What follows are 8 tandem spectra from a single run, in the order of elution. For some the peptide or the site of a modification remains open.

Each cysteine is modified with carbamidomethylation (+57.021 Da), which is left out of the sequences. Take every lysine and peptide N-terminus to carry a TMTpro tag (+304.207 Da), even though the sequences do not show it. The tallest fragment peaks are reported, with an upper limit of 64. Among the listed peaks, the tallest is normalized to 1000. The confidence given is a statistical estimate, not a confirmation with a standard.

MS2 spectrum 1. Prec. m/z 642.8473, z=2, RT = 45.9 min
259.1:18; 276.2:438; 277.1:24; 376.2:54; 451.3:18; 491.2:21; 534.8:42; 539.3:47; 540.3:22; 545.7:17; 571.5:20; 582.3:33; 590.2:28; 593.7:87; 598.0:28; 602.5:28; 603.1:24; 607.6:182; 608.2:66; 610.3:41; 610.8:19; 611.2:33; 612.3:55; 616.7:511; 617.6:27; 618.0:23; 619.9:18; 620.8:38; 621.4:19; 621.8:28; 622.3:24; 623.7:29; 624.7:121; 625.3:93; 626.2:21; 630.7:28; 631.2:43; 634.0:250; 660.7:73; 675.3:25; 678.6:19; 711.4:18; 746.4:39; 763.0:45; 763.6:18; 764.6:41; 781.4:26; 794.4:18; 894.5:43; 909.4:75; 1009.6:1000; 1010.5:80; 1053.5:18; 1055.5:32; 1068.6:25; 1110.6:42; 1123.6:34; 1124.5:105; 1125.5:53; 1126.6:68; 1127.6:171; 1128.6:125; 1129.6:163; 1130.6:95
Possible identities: {"AYAGGGIDTR": 0.99}
Monoisotopic mass: 1283.6795 Da
Annotated peaks: y2 (276.2), b1 (376.2), b2 (539.3), b2 M+1 (540.3), a3 (582.3), b3 (610.3), precursor-H2O 2+ (634.0), y7 (675.3), y8 (746.4), b6 (781.4), b7 (894.5), y9 (909.4), b8 (1009.6), b8 M+1 (1010.5), b9 (1110.6)

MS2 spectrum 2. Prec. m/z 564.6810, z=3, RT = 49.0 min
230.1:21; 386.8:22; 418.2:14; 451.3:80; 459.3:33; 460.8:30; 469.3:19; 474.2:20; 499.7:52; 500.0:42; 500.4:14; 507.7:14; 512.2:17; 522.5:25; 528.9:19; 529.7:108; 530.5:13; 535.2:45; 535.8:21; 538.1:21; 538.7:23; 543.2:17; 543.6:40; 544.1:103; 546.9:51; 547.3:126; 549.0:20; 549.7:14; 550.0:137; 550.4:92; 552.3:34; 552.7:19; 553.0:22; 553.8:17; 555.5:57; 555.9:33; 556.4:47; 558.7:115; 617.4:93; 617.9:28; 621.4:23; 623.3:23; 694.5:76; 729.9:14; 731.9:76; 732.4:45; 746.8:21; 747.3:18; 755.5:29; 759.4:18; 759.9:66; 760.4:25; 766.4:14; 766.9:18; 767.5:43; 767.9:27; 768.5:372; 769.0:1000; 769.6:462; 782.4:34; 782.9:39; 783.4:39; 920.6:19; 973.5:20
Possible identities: {"LRPTPEAATK": 0.75}
Annotated peaks: b4 2+ (386.8), y1 (451.3), y6 2+ (460.8), b6 2+ (500.0), y2 (552.3), precursor-H2O 3+ (558.7), b9 2+ (621.4), y3 (623.3), y4 (694.5), b4-NH3 (755.5)

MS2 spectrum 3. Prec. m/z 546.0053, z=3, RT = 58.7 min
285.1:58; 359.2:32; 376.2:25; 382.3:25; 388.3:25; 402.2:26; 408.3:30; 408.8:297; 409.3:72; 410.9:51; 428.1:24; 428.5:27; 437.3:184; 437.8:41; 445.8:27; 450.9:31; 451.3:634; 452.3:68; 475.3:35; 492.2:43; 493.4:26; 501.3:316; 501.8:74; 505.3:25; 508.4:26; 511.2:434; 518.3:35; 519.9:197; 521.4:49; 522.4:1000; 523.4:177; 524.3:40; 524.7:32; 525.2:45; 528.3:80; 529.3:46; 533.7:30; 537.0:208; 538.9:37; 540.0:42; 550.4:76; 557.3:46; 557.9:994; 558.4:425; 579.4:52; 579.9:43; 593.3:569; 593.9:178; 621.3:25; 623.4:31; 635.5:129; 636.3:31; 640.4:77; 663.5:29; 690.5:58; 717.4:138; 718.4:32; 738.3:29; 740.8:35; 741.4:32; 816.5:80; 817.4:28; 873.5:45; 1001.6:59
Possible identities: {"AVGGQVGQIAK": 0.99}
Monoisotopic mass: 1634.9965 Da
Annotated peaks: b5 2+ (359.2), b1 (376.2), b6 2+ (408.8), y5 2+ (410.9), b7 2+ (437.3), y1 (451.3), y1 M+1 (452.3), b2 (475.3), b8 2+ (501.3), y2 (522.4), y2 M+1 (523.4), b9 2+ (557.9), b10 2+ (593.3), y3 (635.5), y3 M+1 (636.3), b5 (717.4), b5 M+1 (718.4), b6 (816.5), b6 M+1 (817.4), b7 (873.5), b8 (1001.6)

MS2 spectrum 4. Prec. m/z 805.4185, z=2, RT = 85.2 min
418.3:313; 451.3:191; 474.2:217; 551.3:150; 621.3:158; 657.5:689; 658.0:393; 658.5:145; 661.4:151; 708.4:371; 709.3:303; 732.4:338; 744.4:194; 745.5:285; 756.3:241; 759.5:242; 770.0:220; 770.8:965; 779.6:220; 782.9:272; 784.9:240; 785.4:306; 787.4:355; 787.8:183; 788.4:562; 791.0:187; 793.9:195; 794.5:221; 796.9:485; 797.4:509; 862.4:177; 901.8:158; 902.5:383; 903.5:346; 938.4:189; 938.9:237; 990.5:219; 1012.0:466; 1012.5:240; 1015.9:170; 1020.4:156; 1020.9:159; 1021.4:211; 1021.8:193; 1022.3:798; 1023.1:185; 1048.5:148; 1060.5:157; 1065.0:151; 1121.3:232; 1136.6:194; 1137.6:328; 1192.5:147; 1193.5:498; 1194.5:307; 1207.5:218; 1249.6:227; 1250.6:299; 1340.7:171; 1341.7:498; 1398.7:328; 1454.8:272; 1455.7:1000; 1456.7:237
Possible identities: {"IAALNDSFGFGGH": 0.99}
Monoisotopic mass: 1608.8221 Da
Annotated peaks: b1 (418.3), y5 (474.2), y6 (621.3), y7 (708.4), a5 (759.5), b5 (787.4), precursor-H2O 2+ (796.9), precursor-NH3 2+ (797.4), b6 (902.5), b8 (1136.6), y12 (1192.5), b10 (1340.7), b12 (1454.8)

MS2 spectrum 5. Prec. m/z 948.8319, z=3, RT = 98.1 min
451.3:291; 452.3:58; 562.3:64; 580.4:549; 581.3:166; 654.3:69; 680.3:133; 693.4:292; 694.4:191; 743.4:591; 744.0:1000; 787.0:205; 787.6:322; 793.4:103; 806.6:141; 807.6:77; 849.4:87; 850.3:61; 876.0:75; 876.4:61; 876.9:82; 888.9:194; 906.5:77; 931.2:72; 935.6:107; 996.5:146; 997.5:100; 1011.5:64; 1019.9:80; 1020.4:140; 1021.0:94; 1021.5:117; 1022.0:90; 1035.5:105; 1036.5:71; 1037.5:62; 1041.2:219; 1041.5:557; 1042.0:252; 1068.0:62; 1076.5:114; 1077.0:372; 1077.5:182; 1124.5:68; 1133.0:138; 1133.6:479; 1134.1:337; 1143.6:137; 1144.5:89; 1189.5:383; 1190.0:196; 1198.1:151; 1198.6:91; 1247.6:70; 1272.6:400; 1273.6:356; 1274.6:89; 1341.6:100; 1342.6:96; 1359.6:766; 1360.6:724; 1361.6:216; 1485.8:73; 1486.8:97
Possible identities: {"LSDGGDFFESPPEGGLELLEK": 0.99}
Monoisotopic mass: 2843.4726 Da
Annotated peaks: y1 (451.3), y1 M+1 (452.3), y2-H2O (562.3), y2 (580.4), y2 M+1 (581.3), b10 2+ (680.3), y3 (693.4), y11 2+ (743.4), y12 2+ (787.0), y4 (806.6), y4 M+1 (807.6), b6 (849.4), b6 M+1 (850.3), y5 (935.6), b7 (996.5), b7 M+1 (997.5), b17 2+ (1020.4), b18 2+ (1077.0), b19 2+ (1133.6), b8 (1143.6), b8 M+1 (1144.5), b20 2+ (1198.1), b9 (1272.6), b9 M+1 (1273.6), b10-H2O (1341.6), b10-H2O M+1 (1342.6), b10 (1359.6), b10 M+1 (1360.6), y11 (1485.8)

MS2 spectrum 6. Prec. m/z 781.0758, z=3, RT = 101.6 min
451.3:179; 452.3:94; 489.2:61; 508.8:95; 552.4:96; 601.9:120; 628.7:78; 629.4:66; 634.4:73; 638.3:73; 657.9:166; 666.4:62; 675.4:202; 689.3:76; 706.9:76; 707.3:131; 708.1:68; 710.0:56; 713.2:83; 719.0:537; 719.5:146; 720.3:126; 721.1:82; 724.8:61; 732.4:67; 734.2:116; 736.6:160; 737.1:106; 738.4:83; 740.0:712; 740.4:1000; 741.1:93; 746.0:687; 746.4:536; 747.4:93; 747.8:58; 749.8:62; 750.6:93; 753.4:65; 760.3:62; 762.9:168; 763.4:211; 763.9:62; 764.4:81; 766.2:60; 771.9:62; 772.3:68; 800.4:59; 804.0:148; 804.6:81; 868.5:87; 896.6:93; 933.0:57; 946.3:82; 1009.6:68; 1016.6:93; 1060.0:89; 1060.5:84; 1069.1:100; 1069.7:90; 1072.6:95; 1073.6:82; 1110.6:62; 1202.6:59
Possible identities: {"EIGSIVLGEFSGIEEGQSVS": 0.60}
Annotated peaks: b10-H2O 2+ (666.4), b10 2+ (675.4), b11-H2O 2+ (710.0), b11 2+ (719.0), b12-H2O 2+ (738.4), b13 2+ (804.0), b5 (804.6), b14 2+ (868.5), b15 2+ (933.0), b7 (1016.6), b18-H2O 2+ (1060.0), b18 2+ (1069.1), b9 (1202.6)

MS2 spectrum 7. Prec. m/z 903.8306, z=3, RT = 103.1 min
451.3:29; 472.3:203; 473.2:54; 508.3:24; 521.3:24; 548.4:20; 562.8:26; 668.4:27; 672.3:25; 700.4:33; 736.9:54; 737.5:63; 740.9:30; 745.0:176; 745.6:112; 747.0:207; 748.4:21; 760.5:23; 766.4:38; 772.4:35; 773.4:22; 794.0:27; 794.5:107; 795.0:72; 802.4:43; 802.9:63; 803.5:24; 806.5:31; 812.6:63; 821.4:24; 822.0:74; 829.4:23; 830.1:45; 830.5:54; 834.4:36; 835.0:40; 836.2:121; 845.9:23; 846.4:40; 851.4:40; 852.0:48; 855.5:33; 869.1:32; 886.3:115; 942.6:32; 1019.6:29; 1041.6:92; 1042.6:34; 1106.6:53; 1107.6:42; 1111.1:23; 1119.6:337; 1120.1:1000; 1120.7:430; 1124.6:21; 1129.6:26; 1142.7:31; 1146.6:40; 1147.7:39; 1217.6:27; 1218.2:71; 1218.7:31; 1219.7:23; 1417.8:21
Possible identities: {"NLLDWTVGGTEISDKPVAW": 0.90}
Monoisotopic mass: 2708.4671 Da
Annotated peaks: y4 (472.3), y4 M+1 (473.2), y11-H2O 2+ (745.0), b4 (760.5), y6 (1019.6), y7 (1106.6), y7 M+1 (1107.6), b15 2+ (1119.6), b7-NH3 (1129.6), b7 (1146.6)

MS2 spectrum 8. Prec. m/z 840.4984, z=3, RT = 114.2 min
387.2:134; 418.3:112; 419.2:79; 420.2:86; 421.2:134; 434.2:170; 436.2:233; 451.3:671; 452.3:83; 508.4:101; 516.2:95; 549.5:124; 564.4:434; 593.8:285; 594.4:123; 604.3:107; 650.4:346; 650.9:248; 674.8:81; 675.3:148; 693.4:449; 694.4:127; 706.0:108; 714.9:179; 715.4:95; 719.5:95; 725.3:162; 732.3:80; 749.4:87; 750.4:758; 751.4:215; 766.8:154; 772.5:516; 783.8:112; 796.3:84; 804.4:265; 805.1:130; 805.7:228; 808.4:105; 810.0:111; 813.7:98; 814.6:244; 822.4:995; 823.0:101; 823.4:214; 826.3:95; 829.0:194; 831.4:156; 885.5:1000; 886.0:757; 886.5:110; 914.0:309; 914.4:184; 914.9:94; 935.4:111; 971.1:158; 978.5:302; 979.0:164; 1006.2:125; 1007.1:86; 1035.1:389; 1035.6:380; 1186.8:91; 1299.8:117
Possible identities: {"ALDPISTLAIEDLIGELK": 0.99}
Monoisotopic mass: 2518.4755 Da
Annotated peaks: y1-NH3 (434.2), y1 (451.3), y1 M+1 (452.3), y2 (564.4), b9 2+ (593.8), b3 (604.3), b10 2+ (650.4), y3 (693.4), y3 M+1 (694.4), b11-H2O 2+ (706.0), b11 2+ (714.9), y4-H2O (732.3), y4 (750.4), y4 M+1 (751.4), b12 2+ (772.5), y12 2+ (810.0), b5 (814.6), b13 2+ (829.0), b14 2+ (885.5), b15 2+ (914.0), b16 2+ (978.5), b17 2+ (1035.1), b9 (1186.8), b10 (1299.8)

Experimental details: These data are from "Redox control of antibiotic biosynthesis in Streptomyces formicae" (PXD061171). The sample was prepared from Streptomyces formicae. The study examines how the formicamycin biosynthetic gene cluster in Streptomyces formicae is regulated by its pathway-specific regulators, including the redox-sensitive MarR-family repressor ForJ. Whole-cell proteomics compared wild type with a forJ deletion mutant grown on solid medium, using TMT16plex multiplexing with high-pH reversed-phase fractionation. Protein cleavage by trypsin. Fragmentation by CID; spectra measured on Orbitrap Eclipse. MS2 resolution: low (0.5 m/z tolerance).